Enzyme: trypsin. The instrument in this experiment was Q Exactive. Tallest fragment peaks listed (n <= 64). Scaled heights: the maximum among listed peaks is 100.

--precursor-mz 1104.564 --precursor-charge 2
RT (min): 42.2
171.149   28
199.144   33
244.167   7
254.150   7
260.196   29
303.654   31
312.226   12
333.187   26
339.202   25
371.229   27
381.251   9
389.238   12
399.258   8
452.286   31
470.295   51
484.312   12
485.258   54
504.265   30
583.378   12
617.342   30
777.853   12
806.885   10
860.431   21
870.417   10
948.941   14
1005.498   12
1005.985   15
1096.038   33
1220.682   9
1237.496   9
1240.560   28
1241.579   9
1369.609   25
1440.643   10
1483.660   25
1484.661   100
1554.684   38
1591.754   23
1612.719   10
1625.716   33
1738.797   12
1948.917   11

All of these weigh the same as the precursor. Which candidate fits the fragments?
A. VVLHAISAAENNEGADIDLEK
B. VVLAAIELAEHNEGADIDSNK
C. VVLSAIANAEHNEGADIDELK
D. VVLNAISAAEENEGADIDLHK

Option C.

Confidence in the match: 0.99
Peak assignments: a2 at 171.15, b2 at 199.14, y2 at 260.20, b3 at 312.23, y3-H2O at 371.23, b4-H2O at 381.25, y3 at 389.24, b4 at 399.26, b5-H2O at 452.29, b5 at 470.30, y4 at 504.27, b6 at 583.38, y5 at 617.34, y14++ at 777.85, y8 at 860.43, y18++ at 948.94, y19++ at 1005.50, parent-NH3++ at 1096.04, y11 at 1240.56, y12 at 1369.61, y13 at 1440.64, y14 at 1554.68, b16 at 1591.75, y15 at 1625.72, y16 at 1738.80, b19 at 1948.92